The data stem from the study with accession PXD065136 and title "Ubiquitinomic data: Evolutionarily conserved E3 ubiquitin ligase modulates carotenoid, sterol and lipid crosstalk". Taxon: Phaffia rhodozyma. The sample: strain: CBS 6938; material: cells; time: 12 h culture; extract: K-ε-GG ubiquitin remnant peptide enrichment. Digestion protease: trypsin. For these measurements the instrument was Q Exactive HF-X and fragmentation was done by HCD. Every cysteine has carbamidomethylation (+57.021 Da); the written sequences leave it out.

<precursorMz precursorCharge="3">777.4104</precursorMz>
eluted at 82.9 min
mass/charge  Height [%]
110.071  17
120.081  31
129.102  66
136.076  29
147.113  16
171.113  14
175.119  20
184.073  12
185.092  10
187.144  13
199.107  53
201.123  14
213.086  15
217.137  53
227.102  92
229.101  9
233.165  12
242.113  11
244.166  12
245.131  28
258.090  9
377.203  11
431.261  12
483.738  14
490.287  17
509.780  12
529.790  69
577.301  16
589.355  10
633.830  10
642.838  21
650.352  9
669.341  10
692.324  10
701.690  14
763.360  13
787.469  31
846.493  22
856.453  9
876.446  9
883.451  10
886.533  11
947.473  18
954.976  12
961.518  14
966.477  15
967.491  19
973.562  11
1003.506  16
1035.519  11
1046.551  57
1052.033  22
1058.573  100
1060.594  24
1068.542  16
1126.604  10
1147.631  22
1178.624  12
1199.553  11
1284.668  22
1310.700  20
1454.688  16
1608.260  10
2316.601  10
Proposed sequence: LGLADKYEGVPEPDGSLVLTEK (probable, 90%)
Elemental formula: C104H168N24O36; Monoisotopic mass: 2329.2053 Da; Precursor mass error: +1.7 ppm; Matched intensity: 35%; Neutral mass: 2329.209 Da; Residues whose order the peaks leave open: L1-G2, L3-V10, P11-E12, G15-L17, T20-E21
Identified fragments: {"129.102": "y1-18", "136.076": "immonium Y", "147.113": "y1", "171.113": "b2", "377.203": "y3", "490.287": "y4", "529.790": "y10^2", "589.355": "y5", "633.830": "y12-18^2", "642.838": "y12^2", "846.493": "y8", "961.518": "y9", "1046.551": "b10", "1058.573": "y10", "1284.668": "y12"}